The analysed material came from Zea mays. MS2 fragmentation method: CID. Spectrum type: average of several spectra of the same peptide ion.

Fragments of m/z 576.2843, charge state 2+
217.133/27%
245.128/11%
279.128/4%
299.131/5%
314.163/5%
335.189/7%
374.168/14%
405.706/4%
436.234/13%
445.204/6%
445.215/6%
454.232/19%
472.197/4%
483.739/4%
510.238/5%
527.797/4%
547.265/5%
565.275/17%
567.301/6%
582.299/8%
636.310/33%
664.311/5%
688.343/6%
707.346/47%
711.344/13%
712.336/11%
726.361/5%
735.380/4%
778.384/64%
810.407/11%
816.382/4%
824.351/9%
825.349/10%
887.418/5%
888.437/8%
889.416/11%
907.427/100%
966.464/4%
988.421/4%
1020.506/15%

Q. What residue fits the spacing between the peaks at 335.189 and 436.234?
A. The distance between the peaks is 101.045, which fits the residue mass of threonine (T), 101.048.

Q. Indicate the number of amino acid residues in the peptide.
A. The peptide is 11 residues long.

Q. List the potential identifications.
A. MLEAAAETTSK (near certain, 99%)

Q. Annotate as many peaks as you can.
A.
| m/z | ion |
|---|---|
| 907.427 | y9 |
| 778.384 | y8 |
| 707.346 | y7 |
| 636.310 | y6 |
| 217.133 | a2 |
| 565.275 | y5 |
| 1020.506 | y10 |
| 374.168 | b3 |
| 436.234 | y4 |
| 245.128 | b2 |
| 889.416 | y9-H2O |
| 335.189 | y3 |
| 445.215 | y9-H2O²⁺ |
| 445.204 | b4 |
| 314.163 | internal LEA |
| 547.265 | y5-H2O |